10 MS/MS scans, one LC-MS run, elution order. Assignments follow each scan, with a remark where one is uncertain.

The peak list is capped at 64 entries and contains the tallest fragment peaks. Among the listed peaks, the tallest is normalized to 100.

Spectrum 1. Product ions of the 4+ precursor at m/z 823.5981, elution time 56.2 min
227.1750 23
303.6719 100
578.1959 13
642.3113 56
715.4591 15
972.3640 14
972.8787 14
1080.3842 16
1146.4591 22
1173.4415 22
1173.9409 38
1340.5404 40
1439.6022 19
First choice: IIATGYNGGVADTDNC[Carbamidomethyl]DDVGHEMEDGHC[Carbamidomethyl]IR
Match confidence: toss-up
Assigned peaks:
227.1750 23 b2+
303.6719 100 n/a
578.1959 13 n/a
642.3113 56 y5+
715.4591 15 n/a
972.3640 14 y16++
972.8787 14 n/a
1080.3842 16 n/a
1146.4591 22 y9+
1173.4415 22 y20++
1173.9409 38 y20++ M+1
1340.5404 40 y11+
1439.6022 19 y12+

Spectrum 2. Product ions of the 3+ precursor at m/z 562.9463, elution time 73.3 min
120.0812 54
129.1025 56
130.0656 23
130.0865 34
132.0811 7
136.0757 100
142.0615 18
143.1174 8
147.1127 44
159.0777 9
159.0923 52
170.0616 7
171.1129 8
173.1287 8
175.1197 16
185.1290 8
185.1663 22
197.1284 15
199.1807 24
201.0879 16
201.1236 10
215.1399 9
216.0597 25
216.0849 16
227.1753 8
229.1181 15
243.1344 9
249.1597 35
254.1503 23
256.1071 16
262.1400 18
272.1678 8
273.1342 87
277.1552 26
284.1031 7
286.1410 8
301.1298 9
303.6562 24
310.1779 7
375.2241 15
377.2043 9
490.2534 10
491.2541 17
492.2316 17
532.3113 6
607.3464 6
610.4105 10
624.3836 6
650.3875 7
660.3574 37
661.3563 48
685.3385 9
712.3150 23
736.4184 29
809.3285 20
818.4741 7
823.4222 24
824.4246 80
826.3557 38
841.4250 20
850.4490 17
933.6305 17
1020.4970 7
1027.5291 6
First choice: ASIYLAEINGYDTEK
Match confidence: very likely
PTMs: none; Bonds covered: 6 of 14; Source protein: bis(5'-nucleosyl)-tetraphosphatase (symmetrical) (yqeK, A0AAX1K272); Protein positions: 36-50
Assigned peaks:
120.0812 54 n/a
129.1025 56 y1-H2O+
130.0656 23 y2-NH3++
130.0865 34 y1-NH3+
132.0811 7 n/a
136.0757 100 imm. Y
142.0615 18 n/a
143.1174 8 n/a
147.1127 44 y1+
159.0777 9 b2+
159.0923 52 n/a
170.0616 7 n/a
171.1129 8 n/a
173.1287 8 n/a
175.1197 16 n/a
185.1290 8 n/a
185.1663 22 n/a
197.1284 15 n/a
199.1807 24 n/a
201.0879 16 n/a
201.1236 10 n/a
215.1399 9 n/a
216.0597 25 n/a
216.0849 16 n/a
227.1753 8 n/a
229.1181 15 n/a
243.1344 9 n/a
249.1597 35 n/a
254.1503 23 b3-H2O+
256.1071 16 n/a
262.1400 18 n/a
272.1678 8 n/a
273.1342 87 n/a
277.1552 26 n/a
284.1031 7 n/a
286.1410 8 n/a
301.1298 9 n/a
303.6562 24 n/a
310.1779 7 n/a
375.2241 15 n/a
377.2043 9 y3+
490.2534 10 n/a
491.2541 17 n/a
492.2316 17 y4+
532.3113 6 n/a
607.3464 6 n/a
610.4105 10 n/a
624.3836 6 n/a
650.3875 7 n/a
660.3574 37 n/a
661.3563 48 n/a
685.3385 9 n/a
712.3150 23 y6+
736.4184 29 n/a
809.3285 20 y7-NH3+
818.4741 7 n/a
823.4222 24 n/a
824.4246 80 n/a
826.3557 38 y7+
841.4250 20 n/a
850.4490 17 n/a
933.6305 17 n/a
1020.4970 7 n/a
1027.5291 6 n/a
Further peaks fit a co-eluting peptide: NWYGIDLDK [z=2] - y2+ = 262.1400; b2+ = 301.1298; y3+ = 375.2241; y4+ = 490.2534; y6+ = 660.3574; y7+ = 823.4222

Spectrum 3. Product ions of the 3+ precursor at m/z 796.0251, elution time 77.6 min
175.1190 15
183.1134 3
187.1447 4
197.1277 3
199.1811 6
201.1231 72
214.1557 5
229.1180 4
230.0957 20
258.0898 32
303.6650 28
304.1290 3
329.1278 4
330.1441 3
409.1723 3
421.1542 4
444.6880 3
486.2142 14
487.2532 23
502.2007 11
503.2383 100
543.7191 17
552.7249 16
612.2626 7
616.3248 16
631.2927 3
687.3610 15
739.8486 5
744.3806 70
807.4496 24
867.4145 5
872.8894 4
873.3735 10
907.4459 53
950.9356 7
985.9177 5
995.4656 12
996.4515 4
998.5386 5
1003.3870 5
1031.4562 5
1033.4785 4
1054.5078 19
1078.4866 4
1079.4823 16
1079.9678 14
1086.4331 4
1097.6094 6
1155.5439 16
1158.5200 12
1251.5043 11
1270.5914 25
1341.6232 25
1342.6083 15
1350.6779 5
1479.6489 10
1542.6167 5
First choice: DIPC[Carbamidomethyl]YGTTHADTFYGAIPC[Carbamidomethyl]AR
Match confidence: near certain
PTMs: carbamidomethylation on C4 and carbamidomethylation on C19; Bonds covered: 12 of 20
Assigned peaks:
175.1190 15 y1+
183.1134 3 n/a
187.1447 4 n/a
197.1277 3 n/a
199.1811 6 n/a
201.1231 72 a2+
214.1557 5 n/a
229.1180 4 b2+
230.0957 20 int. PC[Carbamidomethyl]-CO
258.0898 32 int. PC[Carbamidomethyl]
303.6650 28 n/a
304.1290 3 n/a
329.1278 4 int. PC[Carbamidomethyl]A
330.1441 3 n/a
409.1723 3 n/a
421.1542 4 int. PC[Carbamidomethyl]Y
444.6880 3 n/a
486.2142 14 y4-NH3+
487.2532 23 n/a
502.2007 11 n/a
503.2383 100 y4+
543.7191 17 n/a
552.7249 16 n/a
612.2626 7 n/a
616.3248 16 y5+
631.2927 3 n/a
687.3610 15 y6+
739.8486 5 y13++
744.3806 70 y7+
807.4496 24 n/a
867.4145 5 n/a
872.8894 4 n/a
873.3735 10 n/a
907.4459 53 y8+
950.9356 7 y17++
985.9177 5 n/a
995.4656 12 n/a
996.4515 4 n/a
998.5386 5 n/a
1003.3870 5 n/a
1031.4562 5 n/a
1033.4785 4 n/a
1054.5078 19 y9+
1078.4866 4 n/a
1079.4823 16 y19++
1079.9678 14 n/a
1086.4331 4 n/a
1097.6094 6 n/a
1155.5439 16 n/a
1158.5200 12 n/a
1251.5043 11 n/a
1270.5914 25 y11+
1341.6232 25 y12+
1342.6083 15 n/a
1350.6779 5 n/a
1479.6489 10 n/a
1542.6167 5 n/a

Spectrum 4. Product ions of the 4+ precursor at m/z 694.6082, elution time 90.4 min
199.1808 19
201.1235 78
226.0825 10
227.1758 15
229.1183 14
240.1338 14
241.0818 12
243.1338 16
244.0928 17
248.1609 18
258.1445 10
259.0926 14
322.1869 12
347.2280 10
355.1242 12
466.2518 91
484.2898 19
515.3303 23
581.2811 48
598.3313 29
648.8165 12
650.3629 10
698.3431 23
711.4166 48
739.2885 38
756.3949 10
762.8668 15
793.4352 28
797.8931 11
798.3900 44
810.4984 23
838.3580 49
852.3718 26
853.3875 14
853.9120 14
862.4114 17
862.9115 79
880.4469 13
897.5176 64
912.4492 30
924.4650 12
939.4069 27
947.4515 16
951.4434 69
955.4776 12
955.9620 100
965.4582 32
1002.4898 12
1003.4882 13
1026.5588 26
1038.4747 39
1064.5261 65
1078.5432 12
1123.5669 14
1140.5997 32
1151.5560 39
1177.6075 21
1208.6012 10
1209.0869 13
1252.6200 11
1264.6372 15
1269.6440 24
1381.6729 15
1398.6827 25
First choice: SLVEEEHDVILIEENESVLNHVTK
Match confidence: near certain
PTMs: none; Bonds covered: 15 of 23; Source protein: Trk system potassium uptake protein TrkA (trkA, A0AAX1K2F9); Protein positions: 18-41
Assigned peaks:
199.1808 19 n/a
201.1235 78 b2+
226.0825 10 n/a
227.1758 15 n/a
229.1183 14 n/a
240.1338 14 n/a
241.0818 12 n/a
243.1338 16 n/a
244.0928 17 n/a
248.1609 18 y2+
258.1445 10 n/a
259.0926 14 n/a
322.1869 12 n/a
347.2280 10 y3+
355.1242 12 n/a
466.2518 91 n/a
484.2898 19 y4+
515.3303 23 n/a
581.2811 48 n/a
598.3313 29 y5+
648.8165 12 n/a
650.3629 10 n/a
698.3431 23 n/a
711.4166 48 y6+
739.2885 38 n/a
756.3949 10 y13++
762.8668 15 n/a
793.4352 28 n/a
797.8931 11 n/a
798.3900 44 n/a
810.4984 23 n/a
838.3580 49 n/a
852.3718 26 n/a
853.3875 14 n/a
853.9120 14 n/a
862.4114 17 n/a
862.9115 79 n/a
880.4469 13 n/a
897.5176 64 y8+
912.4492 30 n/a
924.4650 12 n/a
939.4069 27 b8+
947.4515 16 n/a
951.4434 69 n/a
955.4776 12 n/a
955.9620 100 n/a
965.4582 32 n/a
1002.4898 12 n/a
1003.4882 13 n/a
1026.5588 26 y9+
1038.4747 39 b9+
1064.5261 65 n/a
1078.5432 12 n/a
1123.5669 14 y10-NH3+
1140.5997 32 y10+
1151.5560 39 b10+
1177.6075 21 n/a
1208.6012 10 n/a
1209.0869 13 n/a
1252.6200 11 y11-NH3+
1264.6372 15 b11+
1269.6440 24 y11+
1381.6729 15 y12-NH3+
1398.6827 25 y12+
Further peaks fit a co-eluting peptide: ALHDNFSIKEGLMTTIHAYTGDQMVLDGPHR [z=5] - b3+ = 322.1869; y4+ = 466.2518; y5+ = 581.2811; y7+ = 793.4352

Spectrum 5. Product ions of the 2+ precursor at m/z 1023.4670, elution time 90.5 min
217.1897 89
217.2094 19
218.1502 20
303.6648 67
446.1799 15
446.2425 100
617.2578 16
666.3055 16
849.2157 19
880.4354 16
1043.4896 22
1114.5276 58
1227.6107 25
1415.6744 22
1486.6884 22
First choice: LC[Carbamidomethyl]GDNAGMIAYAAAVEYEK
Match confidence: very likely
PTMs: carbamidomethylation on C2; Bonds covered: 6 of 18; Source protein: tRNA N6-adenosine threonylcarbamoyltransferase (tsaD, Q8DVT0); Protein positions: 298-316
Assigned peaks:
217.1897 89 n/a
217.2094 19 n/a
218.1502 20 n/a
303.6648 67 n/a
446.1799 15 n/a
446.2425 100 n/a
617.2578 16 n/a
666.3055 16 n/a
849.2157 19 n/a
880.4354 16 y8+
1043.4896 22 y9+
1114.5276 58 y10+
1227.6107 25 y11+
1415.6744 22 y13+
1486.6884 22 y14+

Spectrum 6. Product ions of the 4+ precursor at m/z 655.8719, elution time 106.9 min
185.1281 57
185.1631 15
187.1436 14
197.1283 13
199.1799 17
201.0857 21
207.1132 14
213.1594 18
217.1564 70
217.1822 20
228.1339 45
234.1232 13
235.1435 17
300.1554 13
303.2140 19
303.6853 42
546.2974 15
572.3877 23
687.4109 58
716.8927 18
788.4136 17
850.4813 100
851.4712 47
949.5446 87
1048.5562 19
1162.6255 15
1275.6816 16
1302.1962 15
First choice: AIINLGSHPILLTDNVVYDIVGKR
Match confidence: very likely
PTMs: none; Bonds covered: 6 of 23; Source protein: Glycerol dehydrogenase (IGS65_005450, A0AAX1K524); Protein positions: 23-46
Assigned peaks:
185.1281 57 b2+
185.1631 15 int. IV-CO
187.1436 14 n/a
197.1283 13 n/a
199.1799 17 n/a
201.0857 21 n/a
207.1132 14 n/a
213.1594 18 int. IV
217.1564 70 n/a
217.1822 20 n/a
228.1339 45 int. IN
234.1232 13 n/a
235.1435 17 n/a
300.1554 13 n/a
303.2140 19 y2+
303.6853 42 n/a
546.2974 15 n/a
572.3877 23 y5+
687.4109 58 y6+
716.8927 18 n/a
788.4136 17 n/a
850.4813 100 y7+
851.4712 47 n/a
949.5446 87 y8+
1048.5562 19 n/a
1162.6255 15 n/a
1275.6816 16 n/a
1302.1962 15 n/a

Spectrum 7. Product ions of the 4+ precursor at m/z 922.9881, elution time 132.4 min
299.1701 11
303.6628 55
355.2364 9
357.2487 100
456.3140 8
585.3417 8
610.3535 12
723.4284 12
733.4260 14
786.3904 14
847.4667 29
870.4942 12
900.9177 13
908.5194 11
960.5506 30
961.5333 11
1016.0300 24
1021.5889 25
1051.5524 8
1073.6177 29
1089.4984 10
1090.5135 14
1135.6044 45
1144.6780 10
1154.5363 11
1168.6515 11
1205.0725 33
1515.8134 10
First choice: LANPGKEVVLFVGDGGFQMTNQELAILNGYGVPIK
Match confidence: very likely
PTMs: none; Bonds covered: 11 of 34; Source protein: Acetolactate synthase (IGS65_006660, A0AAX1K113); Protein positions: 433-467
Assigned peaks:
299.1701 11 b3+
303.6628 55 n/a
355.2364 9 n/a
357.2487 100 y3+
456.3140 8 y4+
585.3417 8 n/a
610.3535 12 int. PGKEVV
723.4284 12 n/a
733.4260 14 y7+
786.3904 14 n/a
847.4667 29 y8+
870.4942 12 n/a
900.9177 13 n/a
908.5194 11 b9+
960.5506 30 y9+
961.5333 11 n/a
1016.0300 24 n/a
1021.5889 25 b10+
1051.5524 8 n/a
1073.6177 29 y10+
1089.4984 10 n/a
1090.5135 14 n/a
1135.6044 45 n/a
1144.6780 10 y11+
1154.5363 11 n/a
1168.6515 11 b11+
1205.0725 33 n/a
1515.8134 10 n/a

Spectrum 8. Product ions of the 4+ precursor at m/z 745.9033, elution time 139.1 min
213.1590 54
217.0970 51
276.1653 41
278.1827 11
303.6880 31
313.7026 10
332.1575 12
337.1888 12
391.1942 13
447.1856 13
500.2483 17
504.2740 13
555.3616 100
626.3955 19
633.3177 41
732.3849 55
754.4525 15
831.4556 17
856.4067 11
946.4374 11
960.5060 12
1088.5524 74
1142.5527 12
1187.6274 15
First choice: VLLPAPAYPGYEPVVNLVGAEVVEIDTR
Match confidence: very likely
PTMs: none; Bonds covered: 10 of 27; Source protein: Aminotransferase (IGS65_007805, A0AAX1K1Z3); Protein positions: 118-145
Assigned peaks:
213.1590 54 b2+
217.0970 51 n/a
276.1653 41 y2+
278.1827 11 n/a
303.6880 31 n/a
313.7026 10 n/a
332.1575 12 int. PAY
337.1888 12 n/a
391.1942 13 y3+
447.1856 13 int. PGYE
500.2483 17 int. PAPAY
504.2740 13 y4+
555.3616 100 n/a
626.3955 19 n/a
633.3177 41 y5+
732.3849 55 y6+
754.4525 15 n/a
831.4556 17 y7+
856.4067 11 n/a
946.4374 11 n/a
960.5060 12 y8+
1088.5524 74 y10+
1142.5527 12 n/a
1187.6274 15 y11+

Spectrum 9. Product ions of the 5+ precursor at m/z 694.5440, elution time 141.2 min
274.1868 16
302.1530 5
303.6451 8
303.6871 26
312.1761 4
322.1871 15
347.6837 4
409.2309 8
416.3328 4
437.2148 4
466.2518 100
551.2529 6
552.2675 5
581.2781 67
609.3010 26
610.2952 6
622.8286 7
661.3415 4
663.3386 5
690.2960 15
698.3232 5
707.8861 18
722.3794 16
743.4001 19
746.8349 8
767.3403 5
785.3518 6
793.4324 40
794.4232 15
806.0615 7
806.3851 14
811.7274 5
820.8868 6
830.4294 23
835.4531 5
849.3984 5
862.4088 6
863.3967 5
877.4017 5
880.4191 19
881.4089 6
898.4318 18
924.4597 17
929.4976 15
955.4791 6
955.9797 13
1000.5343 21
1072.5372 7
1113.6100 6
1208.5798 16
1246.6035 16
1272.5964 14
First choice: YGEIKHDEMFEIFNMGIGLMLAVSPEKVDR
Match confidence: toss-up
Also possible: YGELKHDEMFEIFNMGIGLMLAVSPEKVDR - toss-up
I/L variants: identical fragment masses.
Assigned peaks, assuming the first:
274.1868 16 n/a
302.1530 5 int. MGI
303.6451 8 n/a
303.6871 26 n/a
312.1761 4 n/a
322.1871 15 n/a
347.6837 4 n/a
409.2309 8 n/a
416.3328 4 n/a
437.2148 4 n/a
466.2518 100 n/a
551.2529 6 n/a
552.2675 5 n/a
581.2781 67 n/a
609.3010 26 n/a
610.2952 6 n/a
622.8286 7 y11++
661.3415 4 n/a
663.3386 5 n/a
690.2960 15 b11++
698.3232 5 n/a
707.8861 18 y13++
722.3794 16 n/a
743.4001 19 y6+
746.8349 8 b12++
767.3403 5 n/a
785.3518 6 n/a
793.4324 40 n/a
794.4232 15 n/a
806.0615 7 n/a
806.3851 14 n/a
811.7274 5 n/a
820.8868 6 n/a
830.4294 23 y7+
835.4531 5 n/a
849.3984 5 n/a
862.4088 6 n/a
863.3967 5 n/a
877.4017 5 b14++
880.4191 19 b23+++
881.4089 6 n/a
898.4318 18 n/a
924.4597 17 n/a
929.4976 15 y8+
955.4791 6 n/a
955.9797 13 n/a
1000.5343 21 y9+
1072.5372 7 n/a
1113.6100 6 y10+
1208.5798 16 n/a
1246.6035 16 n/a
1272.5964 14 n/a
Further peaks fit a co-eluting peptide: ALHDNFSIKEGLMTTIHAYTGDQMVLDGPHR [z=5] - y2+ = 312.1761; b3+ = 322.1871; y4+ = 466.2518; b5+ = 551.2529; y5+ = 581.2781; b6+ = 698.3232; b7+ = 785.3518; b8+ = 898.4318; y8+ = 924.4597

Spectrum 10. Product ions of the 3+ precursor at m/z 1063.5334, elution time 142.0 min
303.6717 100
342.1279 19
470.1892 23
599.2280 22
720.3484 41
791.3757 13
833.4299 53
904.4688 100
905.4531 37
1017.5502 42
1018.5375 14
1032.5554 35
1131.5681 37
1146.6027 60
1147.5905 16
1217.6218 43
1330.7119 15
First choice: LIFADC[Carbamidomethyl]AINIEPDEQELAEIAINTADTAK
Match confidence: very likely
PTMs: carbamidomethylation on C6; Bonds covered: 9 of 28; Source protein: Phosphate acetyltransferase (pta, A0AAX1K515); Protein positions: 166-194
Assigned peaks:
303.6717 100 n/a
342.1279 19 int. EPD
470.1892 23 n/a
599.2280 22 int. PDEQE
720.3484 41 b6+
791.3757 13 b7+
833.4299 53 y8+
904.4688 100 b8+
905.4531 37 n/a
1017.5502 42 y10+
1018.5375 14 n/a
1032.5554 35 n/a
1131.5681 37 b10+
1146.6027 60 y11+
1147.5905 16 n/a
1217.6218 43 y12+
1330.7119 15 y13+

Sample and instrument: The analysed material came from Streptococcus mutans serotype C. Sample conditions: material: cytoplasmic membrane; medium: Terleckyj defined medium; genotype: wild type. Peptides were generated by digestion with trypsin. The data come from Q Exactive HF.